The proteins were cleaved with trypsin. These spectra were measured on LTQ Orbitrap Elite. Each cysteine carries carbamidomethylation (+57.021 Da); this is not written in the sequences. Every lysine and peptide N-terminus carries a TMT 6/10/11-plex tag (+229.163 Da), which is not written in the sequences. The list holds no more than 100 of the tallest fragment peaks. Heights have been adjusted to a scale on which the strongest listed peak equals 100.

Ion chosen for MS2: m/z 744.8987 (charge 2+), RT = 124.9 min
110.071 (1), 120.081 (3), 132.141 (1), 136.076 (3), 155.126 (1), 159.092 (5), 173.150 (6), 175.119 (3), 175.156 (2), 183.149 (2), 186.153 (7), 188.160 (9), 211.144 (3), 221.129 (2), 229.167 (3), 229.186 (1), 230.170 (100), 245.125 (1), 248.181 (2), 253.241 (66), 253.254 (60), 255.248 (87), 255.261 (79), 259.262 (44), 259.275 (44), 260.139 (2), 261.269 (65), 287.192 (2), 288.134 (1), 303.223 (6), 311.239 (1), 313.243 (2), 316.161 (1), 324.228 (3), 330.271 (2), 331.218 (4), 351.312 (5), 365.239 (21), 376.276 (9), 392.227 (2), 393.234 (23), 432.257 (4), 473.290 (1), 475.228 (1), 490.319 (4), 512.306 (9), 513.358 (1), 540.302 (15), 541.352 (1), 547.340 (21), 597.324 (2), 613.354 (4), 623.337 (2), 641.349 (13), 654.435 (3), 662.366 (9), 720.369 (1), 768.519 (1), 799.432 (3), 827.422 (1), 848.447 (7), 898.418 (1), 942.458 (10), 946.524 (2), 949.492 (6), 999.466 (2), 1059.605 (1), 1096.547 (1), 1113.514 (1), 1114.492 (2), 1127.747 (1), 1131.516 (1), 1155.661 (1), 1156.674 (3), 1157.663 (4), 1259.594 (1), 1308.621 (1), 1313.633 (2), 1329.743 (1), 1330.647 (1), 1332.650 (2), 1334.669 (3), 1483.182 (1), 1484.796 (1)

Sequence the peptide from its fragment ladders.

The neutral mass calculated from the precursor m/z 744.8987 and charge 2+ is 1487.783 Da.

y series, reading in from the C-terminus, initial value water plus a proton (19.018):
y1 376.276: +357.258 = K(+229.16)
y2 490.319: +114.043 = N
y3 547.340: +57.021 = G
y4 662.366: +115.026 = D
y5 848.447: +186.081 = W
y6 949.492: +101.045 = T
End of the y ladder to MH+: 539.30 = a gap (could be F + Y, after taking off the terminal +229.16, in either order)

b series from the N-terminal end, starting value H+ (1.007):
b1 393.234: +392.227 = Y with the terminal +229.16
b2 540.302: +147.068 = F
b3 641.349: +101.047 = T
b4 827.422: +186.073 = W
b5 942.458: +115.036 = D
b7 1113.514: +171.056 = a gap (could be G + N, in either order)
Going from the last b ion to the whole peptide (MH+ minus water): 357.27 = K(+229.16)

Match = YFTWDGNK, mass (calc.) = 1487.781 Da.

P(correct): 0.99
Labelled peaks:
120.081  immonium F
136.076  immonium Y
159.092  immonium W
230.170  cleaved tag
365.239  a1
376.276  y1
393.234  b1
473.290  y2-NH3
490.319  y2
512.306  a2
540.302  b2
547.340  y3
613.354  a3
623.337  b3-H2O
641.349  b3
662.366  y4
799.432  a4
827.422  b4
848.447  y5
942.458  b5
949.492  y6
1113.514  b7